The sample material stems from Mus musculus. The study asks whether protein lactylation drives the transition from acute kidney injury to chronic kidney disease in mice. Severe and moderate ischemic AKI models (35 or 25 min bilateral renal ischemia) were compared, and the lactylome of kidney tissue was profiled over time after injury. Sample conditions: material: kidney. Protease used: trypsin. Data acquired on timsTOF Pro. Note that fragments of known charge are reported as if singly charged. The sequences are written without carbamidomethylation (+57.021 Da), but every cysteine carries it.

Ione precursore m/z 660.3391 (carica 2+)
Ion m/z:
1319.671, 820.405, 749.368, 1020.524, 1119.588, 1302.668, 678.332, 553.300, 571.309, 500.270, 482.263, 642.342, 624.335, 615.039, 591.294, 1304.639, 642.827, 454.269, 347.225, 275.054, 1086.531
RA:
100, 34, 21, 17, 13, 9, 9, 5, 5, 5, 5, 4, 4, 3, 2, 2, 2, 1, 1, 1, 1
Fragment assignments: 347.225 (y3), 482.263 (b4-H2O), 500.270 (b4), 553.300 (b5-H2O), 571.309 (b5), 591.294 (y5), 624.335 (b6-H2O), 642.342 (b6), 678.332 (y6), 749.368 (y7), 820.405 (y8), 1020.524 (y9), 1086.531 (b10), 1119.588 (y10), 1319.671 (prec)
Best hit: EAVK[+72.0211]AASDELSK (0.90)
Molecular formula: C55H94N14O23
Calculated monoisotopic mass: 1318.6616 Da
Mass error: +1.5 ppm
Share of listed intensity explained: 93%
Protein: Vinculin (Vcl, Q64727)
Location: 781-792
Organism: Mus musculus
Order taken from the database: E1-A2, D8-E9, S11-K12